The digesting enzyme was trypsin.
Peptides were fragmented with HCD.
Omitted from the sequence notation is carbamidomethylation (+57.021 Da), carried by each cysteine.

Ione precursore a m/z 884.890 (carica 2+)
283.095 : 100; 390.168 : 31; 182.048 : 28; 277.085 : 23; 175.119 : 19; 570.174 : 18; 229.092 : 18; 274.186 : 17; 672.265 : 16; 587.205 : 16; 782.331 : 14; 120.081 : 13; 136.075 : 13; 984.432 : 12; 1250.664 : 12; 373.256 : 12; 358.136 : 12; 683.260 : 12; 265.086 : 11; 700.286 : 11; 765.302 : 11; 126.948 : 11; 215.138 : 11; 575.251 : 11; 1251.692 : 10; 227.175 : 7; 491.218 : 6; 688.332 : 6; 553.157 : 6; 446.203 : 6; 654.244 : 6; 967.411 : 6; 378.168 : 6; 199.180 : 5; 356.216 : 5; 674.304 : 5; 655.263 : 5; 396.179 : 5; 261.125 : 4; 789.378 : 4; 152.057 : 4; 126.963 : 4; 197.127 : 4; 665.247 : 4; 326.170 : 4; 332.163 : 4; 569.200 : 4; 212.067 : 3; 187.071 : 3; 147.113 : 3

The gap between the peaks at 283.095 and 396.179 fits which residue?
The match is leucine or isoleucine (L/I): gap 113.084, residue mass 113.084.

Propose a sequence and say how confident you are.
NNENDIVNAIM[+15.9949]ELTM[+31.9898]
Estimated confidence: 0.90

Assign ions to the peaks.
y1 182.048; LT-H2O internal 197.127; b2-NH3 212.067; LT internal 215.138; b2 229.092; IM[+15.9949] internal 261.125; y2-H2O 265.086; M[+15.9949]E internal 277.085; y2 283.095; AIM[+15.9949] internal 332.163; b3 358.136; y3-H2O 378.168; IM[+15.9949]E internal 390.168; y3 396.179; NAIM[+15.9949] internal 446.203; M[+15.9949]ELT internal 491.218; b5-H2O 569.200; b5-NH3 570.174; b5 587.205; y5-H2O 654.244; y5 672.265; b6-NH3 683.260; b6 700.286; b7-NH3 782.331; b9-NH3 967.411; b9 984.432

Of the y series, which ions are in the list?
y1, y2, y3 and y5.

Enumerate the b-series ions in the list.
b2, b3, b5, b6 and b9.

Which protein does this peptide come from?
Nascent polypeptide-associated complex subunit alpha (naca, A0A2B4RW91), residues 233 to 247.

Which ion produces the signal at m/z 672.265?
That peak, m/z 672.265, is y5: the last 5 residues (MELTM), charge 1+.